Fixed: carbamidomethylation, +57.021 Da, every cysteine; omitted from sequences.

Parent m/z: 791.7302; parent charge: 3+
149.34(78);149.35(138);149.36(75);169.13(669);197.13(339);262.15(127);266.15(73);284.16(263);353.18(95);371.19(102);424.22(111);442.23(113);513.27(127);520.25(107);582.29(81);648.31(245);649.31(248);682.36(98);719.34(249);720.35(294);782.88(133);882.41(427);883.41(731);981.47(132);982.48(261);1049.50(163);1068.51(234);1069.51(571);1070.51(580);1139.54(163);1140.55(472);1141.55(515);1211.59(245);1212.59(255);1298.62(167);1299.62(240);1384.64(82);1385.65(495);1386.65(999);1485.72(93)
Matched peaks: 1049.50 = y11 | 1211.59 = b12 | 682.36 = b14-H2O^2+ | 1212.59 = b12 M+1
Sequences that fit:
#1 ARPPSGSSK[Propionyl]ATDLGGTSQAGTSQR, speculative, 30%
#2 another sequence or form, fair, 70%

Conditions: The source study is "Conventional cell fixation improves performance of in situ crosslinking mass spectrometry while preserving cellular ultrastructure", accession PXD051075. Species listed for the study: Escherichia coli and Homo sapiens. The sample: strain: A549; material: cells; treatment: no fixation; dose: 1 mM labeling reagent; time: 30 min labeling; medium: Ham's F-12K with 10% FBS. Cleavage enzyme: trypsin. Data were collected with HCD fragmentation on Orbitrap Eclipse.